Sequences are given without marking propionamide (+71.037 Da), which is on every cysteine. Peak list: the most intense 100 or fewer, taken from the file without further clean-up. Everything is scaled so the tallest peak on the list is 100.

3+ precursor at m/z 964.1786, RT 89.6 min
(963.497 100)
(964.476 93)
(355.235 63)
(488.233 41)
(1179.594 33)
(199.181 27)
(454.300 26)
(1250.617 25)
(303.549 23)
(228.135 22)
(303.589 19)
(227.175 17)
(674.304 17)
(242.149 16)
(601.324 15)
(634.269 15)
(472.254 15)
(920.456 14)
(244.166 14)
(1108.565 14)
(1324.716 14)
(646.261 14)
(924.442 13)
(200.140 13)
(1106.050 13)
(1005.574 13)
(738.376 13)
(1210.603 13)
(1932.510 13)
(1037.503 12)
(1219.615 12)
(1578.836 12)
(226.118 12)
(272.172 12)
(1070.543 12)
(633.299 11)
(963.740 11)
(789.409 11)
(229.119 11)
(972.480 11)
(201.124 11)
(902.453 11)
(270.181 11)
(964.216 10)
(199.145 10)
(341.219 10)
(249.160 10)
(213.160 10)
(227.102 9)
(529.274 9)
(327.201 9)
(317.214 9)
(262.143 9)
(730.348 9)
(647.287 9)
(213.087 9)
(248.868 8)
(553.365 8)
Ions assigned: int(VV) 199.145, a2 199.181, int(QV-CO) 200.140, int(SL) 201.124, int(VL) 213.160, int(PE) 227.102, b2 227.175, int(QV) 228.135, int(IQ) 242.149, y2 262.143, int(QVV) 327.201, int(IQV) 341.219, b3 355.235, b4 454.300, y4 488.233, b5 553.365, y5 601.324, y6 738.376, y15^2 789.409, y8 924.442, y9 1037.503, y10 1108.565, y11 1179.594, y23-NH3^2 1210.603, y12 1250.617
Candidate peptides:
1. IIQVVQAMSLTEDVLAAALADHLPEDK (confidence 99%)
Modified residues: none; Molecular formula: C127H212N32O42S; Theoretical neutral mass: 2889.5158 Da; Explained intensity: 44%; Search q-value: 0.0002; Precursor neutral mass: 2889.514 Da

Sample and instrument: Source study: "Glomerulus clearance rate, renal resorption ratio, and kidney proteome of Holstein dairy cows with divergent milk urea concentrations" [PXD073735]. Sample source (organism): Bos taurus. Sample conditions: strain: German Holstein; material: kidney cortex and medulla; medium: total mixed ration, 15% crude protein. Protease used: trypsin. Mass spectrometer: Q Exactive HF.